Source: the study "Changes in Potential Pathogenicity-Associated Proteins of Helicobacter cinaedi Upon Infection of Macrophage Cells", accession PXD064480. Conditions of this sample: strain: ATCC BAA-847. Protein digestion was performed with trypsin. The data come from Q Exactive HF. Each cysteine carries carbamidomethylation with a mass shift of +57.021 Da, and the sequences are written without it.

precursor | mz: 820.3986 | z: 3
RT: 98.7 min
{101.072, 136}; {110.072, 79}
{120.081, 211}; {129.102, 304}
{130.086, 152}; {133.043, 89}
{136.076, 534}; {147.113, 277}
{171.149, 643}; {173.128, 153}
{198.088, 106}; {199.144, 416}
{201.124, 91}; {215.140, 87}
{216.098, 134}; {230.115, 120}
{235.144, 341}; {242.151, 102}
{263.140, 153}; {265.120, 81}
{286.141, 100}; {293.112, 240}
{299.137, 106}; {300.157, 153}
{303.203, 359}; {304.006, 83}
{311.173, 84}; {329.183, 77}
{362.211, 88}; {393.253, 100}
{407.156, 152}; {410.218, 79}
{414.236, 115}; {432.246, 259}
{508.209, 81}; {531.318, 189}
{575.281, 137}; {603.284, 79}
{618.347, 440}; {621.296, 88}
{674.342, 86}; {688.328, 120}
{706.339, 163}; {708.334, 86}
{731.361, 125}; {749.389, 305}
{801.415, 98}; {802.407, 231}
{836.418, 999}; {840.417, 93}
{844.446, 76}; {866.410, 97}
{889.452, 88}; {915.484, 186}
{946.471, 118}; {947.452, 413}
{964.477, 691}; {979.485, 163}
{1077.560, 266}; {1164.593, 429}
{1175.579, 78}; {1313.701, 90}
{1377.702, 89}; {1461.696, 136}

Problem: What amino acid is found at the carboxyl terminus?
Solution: It is lysine (K).

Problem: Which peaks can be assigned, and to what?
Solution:
147.113,y1
303.203,y3
432.246,y4
531.318,y5
618.347,y6
749.389,y7
836.418,y8
964.477,y9
1077.560,y10
1164.593,y11
199.144,b2
362.211,b3
706.339,b6
129.102,y1-H2O
130.086,y1-NH3
414.236,y4-H2O
946.471,y9-H2O
947.452,y9-NH3
688.328,b6-H2O
801.415,b7-H2O
171.149,a2
173.128,internal-LS-CO
198.088,internal-NT-H2O
201.124,internal-LS
215.140,internal-TL
216.098,internal-NT
230.115,internal-TQ
235.144,internal-VY-CO
242.151,internal-LQ
263.140,internal-VY
265.120,internal-YE-CO
286.141,internal-VEG
293.112,internal-YE
311.173,internal-NTL-H2O
329.183,internal-NTL
407.156,internal-YEN
101.072,imm Q
133.043,imm C(cam)
136.076,imm Y

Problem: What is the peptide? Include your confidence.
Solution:
  VVYENTLSCTQSLQSMSVEGVK (0.99)

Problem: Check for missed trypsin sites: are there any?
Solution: There are none.